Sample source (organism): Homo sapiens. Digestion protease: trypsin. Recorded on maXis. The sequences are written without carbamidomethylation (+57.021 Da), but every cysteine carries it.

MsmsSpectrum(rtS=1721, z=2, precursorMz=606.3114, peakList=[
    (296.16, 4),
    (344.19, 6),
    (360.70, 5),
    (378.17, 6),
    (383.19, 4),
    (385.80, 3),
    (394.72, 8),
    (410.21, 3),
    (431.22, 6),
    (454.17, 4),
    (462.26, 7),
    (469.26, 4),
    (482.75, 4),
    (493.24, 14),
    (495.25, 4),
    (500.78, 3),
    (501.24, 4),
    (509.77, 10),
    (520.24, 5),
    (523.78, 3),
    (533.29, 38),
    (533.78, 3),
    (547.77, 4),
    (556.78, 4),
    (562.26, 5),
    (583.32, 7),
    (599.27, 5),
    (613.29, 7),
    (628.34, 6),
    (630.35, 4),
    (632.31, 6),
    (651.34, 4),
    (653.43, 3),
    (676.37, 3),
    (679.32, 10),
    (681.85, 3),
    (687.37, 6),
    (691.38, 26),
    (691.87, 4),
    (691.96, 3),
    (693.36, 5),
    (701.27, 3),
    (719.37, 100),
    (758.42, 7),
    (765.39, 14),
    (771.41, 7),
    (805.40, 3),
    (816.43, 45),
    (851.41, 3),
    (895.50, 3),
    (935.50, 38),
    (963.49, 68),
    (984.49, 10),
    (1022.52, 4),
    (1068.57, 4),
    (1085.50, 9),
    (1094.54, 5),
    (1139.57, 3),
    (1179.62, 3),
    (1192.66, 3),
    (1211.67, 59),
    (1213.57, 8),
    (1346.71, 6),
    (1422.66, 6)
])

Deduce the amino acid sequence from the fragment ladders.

The precursor at m/z 606.3114 with charge 2+ has a neutral mass of 1210.608 Da.

Series: y; read from: C-terminus; start: water plus a proton (19.018):
y? 493.24: +474.22 = a stretch that the mass alone does not identify
y? 679.32: +186.08 = W
y? 984.49: +305.17 = a stretch that the mass alone does not identify
Last y ion to whole peptide (MH+): 227.13 = a gap, perhaps A + R, or L/I + N, or Q + V

The b series goes from the N-terminus, and its starting value is a proton (1.007):
b? 462.26: +461.25 = a stretch that the mass alone does not identify
b? 533.29: +71.03 = A
b? 719.37: +186.08 = W
b? 816.43: +97.06 = P
b? 963.49: +147.06 = F
b? 1094.54: +131.05 = M
The last b ion falls 99.06 short of MH+ minus water, which corresponds to V

Between the cleavages of b 462.26 and y 984.49, by the precursor mass: 234.13 = a gap, perhaps H + P

Together the steps give {227.13}{234.13}AWPFMV, with each open stretch written as its mass.

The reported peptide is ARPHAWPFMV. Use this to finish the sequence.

Gap 227.13 -> AR (227.138)
Gap 234.13 -> PH (234.112)
The whole peptide comes to 1210.607 Da, against 1210.608 measured.

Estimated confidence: very high, 99%
Peak assignments:
| m/z | ion |
|---|---|
| 719.37 | b6 |
| 963.49 | b8 |
| 816.43 | b7 |
| 533.29 | b5 |
| 935.50 | a8 |
| 691.38 | a6 |
| 493.24 | y4 |
| 679.32 | y5 |
| 984.49 | y8 |
| 462.26 | b4 |
| 1094.54 | b9 |
| 547.77 | b9++ |